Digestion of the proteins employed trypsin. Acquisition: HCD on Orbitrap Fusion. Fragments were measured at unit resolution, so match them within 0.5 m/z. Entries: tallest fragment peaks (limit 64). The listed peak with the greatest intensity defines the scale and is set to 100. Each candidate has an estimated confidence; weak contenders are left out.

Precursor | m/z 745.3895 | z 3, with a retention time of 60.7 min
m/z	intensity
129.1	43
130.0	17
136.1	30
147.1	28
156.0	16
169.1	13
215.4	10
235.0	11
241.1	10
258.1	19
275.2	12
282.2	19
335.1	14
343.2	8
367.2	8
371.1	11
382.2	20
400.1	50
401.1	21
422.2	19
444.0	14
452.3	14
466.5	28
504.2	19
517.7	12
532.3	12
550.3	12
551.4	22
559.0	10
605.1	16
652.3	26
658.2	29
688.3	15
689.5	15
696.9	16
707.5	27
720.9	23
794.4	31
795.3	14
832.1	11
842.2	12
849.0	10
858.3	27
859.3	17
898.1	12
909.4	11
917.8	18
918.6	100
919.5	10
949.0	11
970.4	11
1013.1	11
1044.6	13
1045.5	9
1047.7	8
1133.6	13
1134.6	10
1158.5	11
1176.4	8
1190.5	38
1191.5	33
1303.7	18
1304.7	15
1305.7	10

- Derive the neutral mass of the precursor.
  It comes to 2233.147 Da, via (m/z − 1.00728) × 3.

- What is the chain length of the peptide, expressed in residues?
  Its length is 19 residues.

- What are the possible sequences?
  FDHPALLHLGFQGLHEFQK (0.99)

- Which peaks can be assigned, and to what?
  147.1 (y1), 275.2 (y2), 422.2 (y3), 688.3 (y5), 858.3 (y7), 1133.6 (y9), 1190.5 (y10), 1303.7 (y11), 652.3 (y11++), 720.9 (y12++), 658.2 (y17+++), 400.1 (b3), 794.4 (b7), 466.5 (b8++), 551.4 (b10++), 129.1 (y1-H2O), 258.1 (y2-NH3), 382.2 (b3-H2O), 898.1 (b16-H2O++), 235.0 (a2), 1044.6 (b9 or b18++), 795.3 (b7 M+1), 859.3 (y7 M+1), 1134.6 (y9 M+1), 1191.5 (y10 M+1), 1304.7 (y11 M+1)

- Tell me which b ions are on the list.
  b3, b7, b8 and b10.

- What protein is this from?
  E1 ubiquitin-activating enzyme (uba1.L, Q6P285), residues 323 to 341 (other genes whose proteins hold it: 4).

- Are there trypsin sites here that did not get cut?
  It has none.

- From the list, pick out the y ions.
  y1, y2, y3, y5, y7, y9, y10, y11, y12 and y17.